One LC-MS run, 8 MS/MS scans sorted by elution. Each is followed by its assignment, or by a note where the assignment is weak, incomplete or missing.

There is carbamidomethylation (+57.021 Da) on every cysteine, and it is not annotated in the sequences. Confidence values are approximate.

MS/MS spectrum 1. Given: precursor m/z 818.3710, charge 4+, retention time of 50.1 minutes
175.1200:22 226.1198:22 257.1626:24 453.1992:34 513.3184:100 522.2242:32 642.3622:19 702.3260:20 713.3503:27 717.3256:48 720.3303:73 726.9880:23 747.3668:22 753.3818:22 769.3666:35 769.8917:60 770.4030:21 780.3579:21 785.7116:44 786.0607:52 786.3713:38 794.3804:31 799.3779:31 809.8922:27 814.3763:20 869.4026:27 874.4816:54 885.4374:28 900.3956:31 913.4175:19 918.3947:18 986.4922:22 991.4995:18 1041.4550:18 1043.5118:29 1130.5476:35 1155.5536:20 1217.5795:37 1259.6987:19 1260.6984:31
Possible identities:
* GDADTRTNSPDLDS(ph)QSLSLSSGTDQEPLQR	unlikely, 25%
* GDADTRTNSPDLDSQS(ph)LSLSSGTDQEPLQR	unlikely, 25%
* GDADTRTNS(ph)PDLDSQSLSLSSGTDQEPLQR	unlikely, 20%
* GDADTRTNSPDLDSQSLS(ph)LSSGTDQEPLQR	unlikely, 15%
These differ only in where the modification sits.
Ion assignments, taking the likeliest candidate:
175.1200 22 y1
226.1198 22 unassigned
257.1626 24 y4^2
453.1992 34 unassigned
513.3184 100 y4
522.2242 32 unassigned
642.3622 19 y5
702.3260 20 unassigned
713.3503 27 unassigned
717.3256 48 b7
720.3303 73 unassigned
726.9880 23 unassigned
747.3668 22 unassigned
753.3818 22 y6-NH3
769.3666 35 unassigned
769.8917 60 unassigned
770.4030 21 y6
780.3579 21 unassigned
785.7116 44 unassigned
786.0607 52 unassigned
786.3713 38 unassigned
794.3804 31 unassigned
799.3779 31 unassigned
809.8922 27 unassigned
814.3763 20 unassigned
869.4026 27 unassigned
874.4816 54 unassigned
885.4374 28 y7
900.3956 31 b9-H2O
913.4175 19 unassigned
918.3947 18 b9
986.4922 22 y8
991.4995 18 unassigned
1041.4550 18 unassigned
1043.5118 29 y9
1130.5476 35 y10
1155.5536 20 unassigned
1217.5795 37 y11
1259.6987 19 unassigned
1260.6984 31 unassigned

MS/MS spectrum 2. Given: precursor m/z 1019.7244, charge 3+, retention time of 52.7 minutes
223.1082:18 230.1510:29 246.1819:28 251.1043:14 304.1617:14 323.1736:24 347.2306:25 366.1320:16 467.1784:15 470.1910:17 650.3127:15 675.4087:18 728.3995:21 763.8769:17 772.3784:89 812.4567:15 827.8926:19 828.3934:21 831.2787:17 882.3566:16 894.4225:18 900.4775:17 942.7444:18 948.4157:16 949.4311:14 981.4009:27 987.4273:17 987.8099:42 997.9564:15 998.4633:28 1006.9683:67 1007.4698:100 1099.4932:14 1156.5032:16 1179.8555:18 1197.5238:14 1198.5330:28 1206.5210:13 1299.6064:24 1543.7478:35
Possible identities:
* YSDTT(ph)DS(ph)DPENEPFDEDQHSQITKV	possible, 55%
* YSDT(ph)TDS(ph)DPENEPFDEDQHSQITKV	unlikely, 25%
These differ only in where the modification sits.
Ion assignments, taking the likeliest candidate:
223.1082 18 a2
230.1510 29 internal-TK
246.1819 28 y2
251.1043 14 b2
304.1617 14 unassigned
323.1736 24 unassigned
347.2306 25 y3
366.1320 16 b3
467.1784 15 b4
470.1910 17 internal-PENE
650.3127 15 y11^2
675.4087 18 y6
728.3995 21 unassigned
763.8769 17 unassigned
772.3784 89 y13^2
812.4567 15 y7
827.8926 19 y14-H2O^2
828.3934 21 y14-NH3^2
831.2787 17 unassigned
882.3566 16 unassigned
894.4225 18 unassigned
900.4775 17 unassigned
942.7444 18 unassigned
948.4157 16 unassigned
949.4311 14 y16-H2O^2
981.4009 27 unassigned
987.4273 17 unassigned
987.8099 42 unassigned
997.9564 15 y17-H2O^2
998.4633 28 y17-NH3^2
1006.9683 67 y17^2
1007.4698 100 y17^2+i
1099.4932 14 unassigned
1156.5032 16 y20-H3PO4^2
1179.8555 18 unassigned
1197.5238 14 unassigned
1198.5330 28 unassigned
1206.5210 13 unassigned
1299.6064 24 unassigned
1543.7478 35 y13

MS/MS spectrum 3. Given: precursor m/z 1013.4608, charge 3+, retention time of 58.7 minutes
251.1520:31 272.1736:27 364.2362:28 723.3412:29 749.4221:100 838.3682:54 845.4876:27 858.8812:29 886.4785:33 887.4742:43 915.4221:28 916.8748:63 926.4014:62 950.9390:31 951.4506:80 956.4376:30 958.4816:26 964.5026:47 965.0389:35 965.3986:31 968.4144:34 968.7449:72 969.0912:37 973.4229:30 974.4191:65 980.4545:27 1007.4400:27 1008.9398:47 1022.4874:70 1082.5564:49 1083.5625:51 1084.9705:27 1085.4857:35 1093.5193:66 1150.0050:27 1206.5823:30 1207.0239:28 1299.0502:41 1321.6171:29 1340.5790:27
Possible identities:
* KSEPSS(ph)PDHGSSAIEQDLAALDAEM(ox)TQK	possible, 45%
* KSEPS(ph)SPDHGSSAIEQDLAALDAEM(ox)TQK	unlikely, 20%
* KS(ph)EPSSPDHGSSAIEQDLAALDAEM(ox)TQK	unlikely, 20%
These differ only in where the modification sits.
Ion assignments, taking the likeliest candidate:
251.1520 31 unassigned
272.1736 27 unassigned
364.2362 28 unassigned
723.3412 29 y6
749.4221 100 unassigned
838.3682 54 y7
845.4876 27 unassigned
858.8812 29 unassigned
886.4785 33 unassigned
887.4742 43 unassigned
915.4221 28 unassigned
916.8748 63 b17^2
926.4014 62 unassigned
950.9390 31 unassigned
951.4506 80 y8
956.4376 30 unassigned
958.4816 26 unassigned
964.5026 47 unassigned
965.0389 35 unassigned
965.3986 31 unassigned
968.4144 34 unassigned
968.7449 72 unassigned
969.0912 37 unassigned
973.4229 30 b18^2
974.4191 65 unassigned
980.4545 27 unassigned
1007.4400 27 precursor-H2O^3
1008.9398 47 b19^2
1022.4874 70 y9
1082.5564 49 unassigned
1083.5625 51 unassigned
1084.9705 27 unassigned
1085.4857 35 unassigned
1093.5193 66 y10
1150.0050 27 b22-NH3^2
1206.5823 30 y11
1207.0239 28 unassigned
1299.0502 41 y24^2
1321.6171 29 y12
1340.5790 27 unassigned

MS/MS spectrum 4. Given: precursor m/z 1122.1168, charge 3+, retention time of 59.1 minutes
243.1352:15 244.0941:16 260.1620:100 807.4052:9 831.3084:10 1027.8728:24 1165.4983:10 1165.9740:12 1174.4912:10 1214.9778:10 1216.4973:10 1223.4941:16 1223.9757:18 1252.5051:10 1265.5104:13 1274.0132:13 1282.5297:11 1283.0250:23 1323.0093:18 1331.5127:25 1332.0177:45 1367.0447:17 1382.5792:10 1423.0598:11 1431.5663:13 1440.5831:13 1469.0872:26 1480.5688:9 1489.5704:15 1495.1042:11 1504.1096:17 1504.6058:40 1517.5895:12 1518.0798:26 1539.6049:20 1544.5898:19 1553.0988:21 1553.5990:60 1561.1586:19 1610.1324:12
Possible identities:
* DDGDEEGLLTHS(ph)EEELEHSQDTDAEDGALQ	unlikely, 25%
* DDGDEEGLLTHSEEELEHS(ph)QDTDAEDGALQ	unlikely, 20%
* DDGDEEGLLT(ph)HSEEELEHSQDTDAEDGALQ	unlikely, 10%
These differ only in where the modification sits.
Ion assignments, taking the likeliest candidate:
243.1352 15 y2-NH3
244.0941 16 internal-DGA
260.1620 100 y2
807.4052 9 unassigned
831.3084 10 b8
1027.8728 24 unassigned
1165.4983 10 unassigned
1165.9740 12 b20^2
1174.4912 10 b21-H3PO4^2
1214.9778 10 b21-NH3^2
1216.4973 10 unassigned
1223.4941 16 b21^2
1223.9757 18 unassigned
1252.5051 10 unassigned
1265.5104 13 b22-NH3^2
1274.0132 13 b22^2
1282.5297 11 b23-H3PO4^2
1283.0250 23 b23-H3PO4^2+i
1323.0093 18 b23-NH3^2
1331.5127 25 b23^2
1332.0177 45 b23^2+i
1367.0447 17 b24^2
1382.5792 10 b25-H3PO4^2
1423.0598 11 b25-NH3^2
1431.5663 13 b25^2
1440.5831 13 unassigned
1469.0872 26 unassigned
1480.5688 9 b26-NH3^2
1489.5704 15 unassigned
1495.1042 11 unassigned
1504.1096 17 b28-H3PO4^2
1504.6058 40 b28-H3PO4^2+i
1517.5895 12 b27^2
1518.0798 26 b27^2+i
1539.6049 20 unassigned
1544.5898 19 b28-NH3^2
1553.0988 21 b28^2
1553.5990 60 b28^2+i
1561.1586 19 unassigned
1610.1324 12 unassigned

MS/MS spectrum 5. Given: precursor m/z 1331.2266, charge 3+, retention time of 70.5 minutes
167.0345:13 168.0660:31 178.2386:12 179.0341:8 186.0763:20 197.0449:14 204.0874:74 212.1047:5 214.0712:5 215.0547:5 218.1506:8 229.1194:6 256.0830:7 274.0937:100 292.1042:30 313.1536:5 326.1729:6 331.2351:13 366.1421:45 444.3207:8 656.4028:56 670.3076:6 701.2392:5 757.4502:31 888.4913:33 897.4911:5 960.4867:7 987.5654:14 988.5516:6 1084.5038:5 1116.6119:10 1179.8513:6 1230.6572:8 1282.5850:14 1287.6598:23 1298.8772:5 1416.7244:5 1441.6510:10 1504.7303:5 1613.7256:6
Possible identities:
* IDEPNTPYHNM(ox)IGDDEDAYS(ph)DSEGNEVMTPDILAK	possible, 55%
* IDEPNTPYHNM(ox)IGDDEDAYSDS(ph)EGNEVMTPDILAK	unlikely, 30%
These differ only in where the modification sits.
Ion assignments, taking the likeliest candidate:
167.0345 13 unassigned
168.0660 31 unassigned
178.2386 12 unassigned
179.0341 8 unassigned
186.0763 20 unassigned
197.0449 14 unassigned
204.0874 74 unassigned
212.1047 5 unassigned
214.0712 5 unassigned
215.0547 5 unassigned
218.1506 8 y2
229.1194 6 b2
256.0830 7 unassigned
274.0937 100 unassigned
292.1042 30 unassigned
313.1536 5 internal-PNT
326.1729 6 internal-PDI
331.2351 13 y3
366.1421 45 unassigned
444.3207 8 y4
656.4028 56 y6
670.3076 6 b6
701.2392 5 unassigned
757.4502 31 y7
888.4913 33 y8
897.4911 5 unassigned
960.4867 7 unassigned
987.5654 14 y9
988.5516 6 unassigned
1084.5038 5 unassigned
1116.6119 10 y10
1179.8513 6 unassigned
1230.6572 8 y11
1282.5850 14 unassigned
1287.6598 23 y12
1298.8772 5 unassigned
1416.7244 5 y13
1441.6510 10 b12
1504.7303 5 unassigned
1613.7256 6 unassigned

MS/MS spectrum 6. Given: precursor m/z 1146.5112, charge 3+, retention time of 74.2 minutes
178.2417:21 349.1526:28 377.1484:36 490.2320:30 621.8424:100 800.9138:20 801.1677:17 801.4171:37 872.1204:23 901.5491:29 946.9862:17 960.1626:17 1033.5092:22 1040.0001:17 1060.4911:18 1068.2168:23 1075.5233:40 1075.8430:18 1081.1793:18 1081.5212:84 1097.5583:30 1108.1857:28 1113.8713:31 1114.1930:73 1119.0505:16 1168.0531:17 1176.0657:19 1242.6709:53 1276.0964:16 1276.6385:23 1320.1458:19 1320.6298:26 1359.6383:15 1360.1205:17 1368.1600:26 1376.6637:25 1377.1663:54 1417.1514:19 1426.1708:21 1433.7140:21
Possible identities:
* S(ph)GSYLNSSINSAWS(ph)EHSLDPEDIRDELKK	unlikely, 30%
* SGS(ph)YLNSSINSAWS(ph)EHSLDPEDIRDELKK	unlikely, 25%
* S(ph)GSYLNSSINSAWSEHS(ph)LDPEDIRDELKK	unlikely, 15%
* SGS(ph)YLNSSINSAWSEHS(ph)LDPEDIRDELKK	unlikely, 10%
These differ only in where the modification sits.
Ion assignments, taking the likeliest candidate:
178.2417 21 unassigned
349.1526 28 unassigned
377.1484 36 b4-H3PO4
490.2320 30 b5-H3PO4
621.8424 100 y10^2
800.9138 20 unassigned
801.1677 17 unassigned
801.4171 37 unassigned
872.1204 23 unassigned
901.5491 29 y7
946.9862 17 y16-H3PO4^2
960.1626 17 unassigned
1033.5092 22 unassigned
1040.0001 17 y17-H3PO4^2
1060.4911 18 unassigned
1068.2168 23 unassigned
1075.5233 40 y18-H3PO4^2
1075.8430 18 unassigned
1081.1793 18 unassigned
1081.5212 84 unassigned
1097.5583 30 unassigned
1108.1857 28 unassigned
1113.8713 31 unassigned
1114.1930 73 unassigned
1119.0505 16 y19-H3PO4^2
1168.0531 17 y19^2
1176.0657 19 y20-H3PO4^2
1242.6709 53 y10
1276.0964 16 unassigned
1276.6385 23 unassigned
1320.1458 19 unassigned
1320.6298 26 unassigned
1359.6383 15 y23-H2O^2
1360.1205 17 y23-NH3^2
1368.1600 26 unassigned
1376.6637 25 y24-H3PO4^2
1377.1663 54 y24-H3PO4^2+i
1417.1514 19 y24-NH3^2
1426.1708 21 unassigned
1433.7140 21 unassigned

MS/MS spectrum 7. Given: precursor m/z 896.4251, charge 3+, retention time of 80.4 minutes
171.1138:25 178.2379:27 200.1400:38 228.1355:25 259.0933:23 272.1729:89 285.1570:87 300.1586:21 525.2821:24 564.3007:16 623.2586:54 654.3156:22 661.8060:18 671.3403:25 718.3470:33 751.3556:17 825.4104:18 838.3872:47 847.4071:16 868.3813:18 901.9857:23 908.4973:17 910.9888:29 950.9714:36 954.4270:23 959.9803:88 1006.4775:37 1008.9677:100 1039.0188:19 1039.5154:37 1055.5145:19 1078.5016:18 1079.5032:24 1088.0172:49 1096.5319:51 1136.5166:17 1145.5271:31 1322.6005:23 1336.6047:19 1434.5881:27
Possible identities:
* GLNLDGTPALSTLGGFS(ph)PASKPSS(ph)PR	likely, 80%
* GLNLDGTPALSTLGGFS(ph)PASKPS(ph)SPR	unlikely, 5%
These differ only in where the modification sits.
Ion assignments, taking the likeliest candidate:
171.1138 25 b2
178.2379 27 unassigned
200.1400 38 internal-LN-CO
228.1355 25 internal-LN
259.0933 23 unassigned
272.1729 89 y2
285.1570 87 b3
300.1586 21 unassigned
525.2821 24 y5-H3PO4
564.3007 16 unassigned
623.2586 54 y5
654.3156 22 b7-NH3
661.8060 18 unassigned
671.3403 25 b7
718.3470 33 unassigned
751.3556 17 y6
825.4104 18 unassigned
838.3872 47 y7
847.4071 16 unassigned
868.3813 18 y16^2
901.9857 23 unassigned
908.4973 17 y9-H3PO4
910.9888 29 unassigned
950.9714 36 unassigned
954.4270 23 unassigned
959.9803 88 y19-H3PO4^2
1006.4775 37 y9
1008.9677 100 y19^2
1039.0188 19 y21-H3PO4^2
1039.5154 37 y21-H3PO4^2+i
1055.5145 19 unassigned
1078.5016 18 unassigned
1079.5032 24 unassigned
1088.0172 49 unassigned
1096.5319 51 y22-H3PO4^2
1136.5166 17 y22-H2O^2
1145.5271 31 y22^2
1322.6005 23 unassigned
1336.6047 19 y13-H3PO4
1434.5881 27 y13

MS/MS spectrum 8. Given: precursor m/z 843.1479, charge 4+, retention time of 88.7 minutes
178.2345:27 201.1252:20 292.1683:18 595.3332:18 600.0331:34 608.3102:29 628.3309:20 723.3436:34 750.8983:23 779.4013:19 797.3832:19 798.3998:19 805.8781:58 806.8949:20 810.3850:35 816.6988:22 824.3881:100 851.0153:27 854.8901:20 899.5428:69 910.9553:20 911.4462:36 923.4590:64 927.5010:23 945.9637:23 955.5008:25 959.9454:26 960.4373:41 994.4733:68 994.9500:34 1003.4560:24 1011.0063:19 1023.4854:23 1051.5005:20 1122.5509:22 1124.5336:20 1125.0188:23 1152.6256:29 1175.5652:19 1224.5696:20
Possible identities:
* GQEHTIDELKQDS(ph)FPISLEQAVTDAAMTSK	likely, 80%
* GQEHT(ph)IDELKQDSFPISLEQAVTDAAMTSK	unlikely, 10%
These differ only in where the modification sits.
Ion assignments, taking the likeliest candidate:
178.2345 27 unassigned
201.1252 20 internal-IS
292.1683 18 unassigned
595.3332 18 unassigned
600.0331 34 unassigned
608.3102 29 y6
628.3309 20 unassigned
723.3436 34 y7
750.8983 23 unassigned
779.4013 19 unassigned
797.3832 19 unassigned
798.3998 19 unassigned
805.8781 58 b14-H3PO4^2
806.8949 20 unassigned
810.3850 35 unassigned
816.6988 22 unassigned
824.3881 100 y8
851.0153 27 unassigned
854.8901 20 unassigned
899.5428 69 unassigned
910.9553 20 b16-H3PO4^2
911.4462 36 unassigned
923.4590 64 y9
927.5010 23 unassigned
945.9637 23 unassigned
955.5008 25 unassigned
959.9454 26 b16^2
960.4373 41 unassigned
994.4733 68 y10
994.9500 34 b17-NH3^2
1003.4560 24 b17^2
1011.0063 19 b18-H3PO4^2
1023.4854 23 b9
1051.5005 20 b18-NH3^2
1122.5509 22 y11
1124.5336 20 b19^2
1125.0188 23 unassigned
1152.6256 29 unassigned
1175.5652 19 unassigned
1224.5696 20 unassigned

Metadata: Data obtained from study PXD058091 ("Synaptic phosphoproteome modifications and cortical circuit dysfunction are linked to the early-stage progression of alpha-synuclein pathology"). The material is from Mus musculus. Cleavage enzyme: trypsin. Recorded with HCD fragmentation (instrument: Orbitrap Fusion Lumos).